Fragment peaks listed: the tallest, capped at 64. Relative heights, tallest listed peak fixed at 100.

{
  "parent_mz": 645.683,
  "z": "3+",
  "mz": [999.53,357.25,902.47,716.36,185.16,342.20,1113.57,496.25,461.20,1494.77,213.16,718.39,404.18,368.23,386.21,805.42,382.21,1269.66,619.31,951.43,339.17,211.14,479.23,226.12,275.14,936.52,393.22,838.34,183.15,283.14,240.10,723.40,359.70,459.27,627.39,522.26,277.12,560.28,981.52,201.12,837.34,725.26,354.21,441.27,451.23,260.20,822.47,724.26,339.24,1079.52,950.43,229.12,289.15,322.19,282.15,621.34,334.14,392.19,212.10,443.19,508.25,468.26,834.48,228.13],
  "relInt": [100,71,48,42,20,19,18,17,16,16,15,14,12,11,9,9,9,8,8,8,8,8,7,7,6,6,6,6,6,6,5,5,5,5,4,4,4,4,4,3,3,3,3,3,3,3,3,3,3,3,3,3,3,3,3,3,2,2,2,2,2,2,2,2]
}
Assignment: LVEVPQGVNPPSPLDAFR (99%)
Modifications: none | Molecular formula: C88H139N23O26 | Calculated mass: 1934.0262 Da | Intensity explained: 58% | From protein: General negative regulator of transcription subunit 3 (NOT3, P06102) | Protein positions: 646-663 | Taxon: Saccharomyces cerevisiae | Neutral mass: 1934.027 Da
Peak annotations: y9 = 999.53; y8 = 902.47; a2 = 185.16; b3 = 342.20; y10 = 1113.57; int(PQGVN) = 496.25; y14 = 1494.77; b2 = 213.16; y6 = 718.39; y7 = 805.42; int(VPQG) = 382.21; y12 = 1269.66; int(PL) = 211.14; int(PQ) = 226.12; b9 = 936.52; y3 = 393.22; int(PL-CO) = 183.15; int(PQG) = 283.14; b7 = 723.40; y6 2+ = 359.70; y9-H2O = 981.52; int(VE-CO) = 201.12; b4 = 441.27; b8 = 822.47; int(VE) = 229.12; y2 = 322.19; int(PPS) = 282.15; y5 = 621.34; int(DAF) = 334.14; int(NP) = 212.10; y4 = 508.25

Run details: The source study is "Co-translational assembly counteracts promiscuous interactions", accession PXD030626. Sampled organism(s): Saccharomyces cerevisiae. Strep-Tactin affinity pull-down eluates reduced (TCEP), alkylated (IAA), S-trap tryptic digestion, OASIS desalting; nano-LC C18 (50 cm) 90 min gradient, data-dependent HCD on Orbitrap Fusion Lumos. Recorded for this sample: material: affinity pull-down eluate. Cleaved with trypsin. Instrument | Orbitrap Fusion Lumos. The peak lists were processed by MaxQuant, which moves fragments of known charge to their 1+ m/z.